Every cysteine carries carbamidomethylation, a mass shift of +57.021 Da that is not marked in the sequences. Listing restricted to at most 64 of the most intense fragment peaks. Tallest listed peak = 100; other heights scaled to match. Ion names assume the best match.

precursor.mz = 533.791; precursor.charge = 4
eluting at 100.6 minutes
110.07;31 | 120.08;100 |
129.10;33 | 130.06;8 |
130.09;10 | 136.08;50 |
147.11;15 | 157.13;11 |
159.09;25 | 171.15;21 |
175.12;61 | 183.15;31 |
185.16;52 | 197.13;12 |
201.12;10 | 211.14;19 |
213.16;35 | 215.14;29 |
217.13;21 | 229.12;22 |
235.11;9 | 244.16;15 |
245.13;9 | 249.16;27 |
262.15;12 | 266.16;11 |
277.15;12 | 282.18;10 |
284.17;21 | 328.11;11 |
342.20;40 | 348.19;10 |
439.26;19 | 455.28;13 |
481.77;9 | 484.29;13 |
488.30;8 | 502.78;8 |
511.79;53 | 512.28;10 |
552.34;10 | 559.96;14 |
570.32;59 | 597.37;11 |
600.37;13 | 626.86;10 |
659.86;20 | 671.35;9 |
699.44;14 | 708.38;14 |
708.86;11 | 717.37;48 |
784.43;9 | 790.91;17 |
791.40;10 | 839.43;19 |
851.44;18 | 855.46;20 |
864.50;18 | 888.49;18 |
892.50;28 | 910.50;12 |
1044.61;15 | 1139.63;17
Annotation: 120.08: immonium F; 185.16: a2; 136.08: immonium Y; 717.37: y12 2+; 342.20: b3; 213.16: b2; 129.10: y1-H2O; 110.07: immonium H; 183.15: IP-CO internal; 229.12: VE internal; 284.17: y2; 217.13: PF-CO internal; 659.86: y11 2+; 211.14: IP internal; 439.26: VEIP internal; 839.43: y14 2+; 888.49: y7; 790.91: y13 2+; 147.11: y1; 559.96: y14 3+; 484.29: y4; 455.28: b4; 597.37: y5; 266.16: y2-H2O; 708.86: y12-NH3 2+; 130.09: y1-NH3; 552.34: b5; 201.12: LS internal; 245.13: PF internal
Likeliest peptide: IVEIPFN[Deamidated]STNKYQLSIHK
Probability correct: 0.95
PTMs: deamidation on N7
Molecular formula: C98H154N24O29
Share of listed intensity explained: 53%
Backbone bonds with an ion: 11 of 17
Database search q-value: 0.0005
Taxon: Mus musculus

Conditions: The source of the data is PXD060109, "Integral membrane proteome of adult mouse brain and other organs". The biological source of the sample is Mus musculus. Conditions of this sample: genotype: wild type; material: kidney; extract: integral membrane fraction (carbonate-extracted); time: adult. Proteins were digested with trypsin.